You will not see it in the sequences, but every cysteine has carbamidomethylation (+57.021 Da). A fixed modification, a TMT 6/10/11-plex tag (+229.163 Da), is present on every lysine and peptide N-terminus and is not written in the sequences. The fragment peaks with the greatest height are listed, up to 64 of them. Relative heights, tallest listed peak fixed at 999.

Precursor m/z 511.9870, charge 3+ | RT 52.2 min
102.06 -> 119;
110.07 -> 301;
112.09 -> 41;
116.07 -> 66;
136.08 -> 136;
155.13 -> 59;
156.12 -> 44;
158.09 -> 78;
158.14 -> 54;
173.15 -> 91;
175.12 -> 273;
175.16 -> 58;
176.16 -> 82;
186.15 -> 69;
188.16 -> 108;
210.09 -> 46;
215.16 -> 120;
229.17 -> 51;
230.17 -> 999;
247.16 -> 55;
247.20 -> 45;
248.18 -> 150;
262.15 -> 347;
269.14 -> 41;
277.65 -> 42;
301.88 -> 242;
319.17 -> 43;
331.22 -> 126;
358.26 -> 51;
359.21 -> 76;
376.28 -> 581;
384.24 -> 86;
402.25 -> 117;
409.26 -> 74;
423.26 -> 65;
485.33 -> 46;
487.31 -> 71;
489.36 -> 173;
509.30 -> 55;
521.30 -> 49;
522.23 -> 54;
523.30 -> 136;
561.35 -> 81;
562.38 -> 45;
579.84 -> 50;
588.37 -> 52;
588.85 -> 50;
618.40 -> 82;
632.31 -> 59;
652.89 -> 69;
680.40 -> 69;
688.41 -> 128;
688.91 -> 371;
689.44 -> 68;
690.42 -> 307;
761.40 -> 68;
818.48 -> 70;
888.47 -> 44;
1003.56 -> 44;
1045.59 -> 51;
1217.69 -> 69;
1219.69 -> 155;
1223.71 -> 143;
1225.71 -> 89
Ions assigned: y1 at 376.28, y2 at 489.36, y3 at 618.40, y4 at 689.44, y5 at 818.48, y6²⁺ at 588.37, b1 at 359.21, b3²⁺ at 423.26, b5 at 1045.59, b5²⁺ at 523.30, b6²⁺ at 579.84, y1-H2O at 358.26, a1 at 331.22, E immonium at 102.06, tag ion at 230.17
Potential peptides:
1. EKEAELK (prob. 99%)
Modified residues: only the fixed ones | Elemental formula: C60[13C]12H123N12[15N]3O20 | Calculated monoisotopic mass: 1532.9382 Da | Precursor error: +0.6 ppm | Explained intensity: 35% | Cleavages seen: 6 of 6 | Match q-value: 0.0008 | Neutral mass: 1532.939 Da | Order taken from the database: none

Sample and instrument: The sample derives from Mus musculus. Hearts lysed with or without subcellular fractionation, reduced (TCEP), alkylated (CAM), methanol/chloroform precipitated, trypsin digested, TMT 10-plex labelled (adult) or label-free (e9.5), StageTip or high-pH reversed-phase fractionated into 10 fractions, LC-MS/MS on Q Exactive HF. Proteins were cut into peptides with trypsin. Fragmentation: HCD; instrument: Q Exactive HF.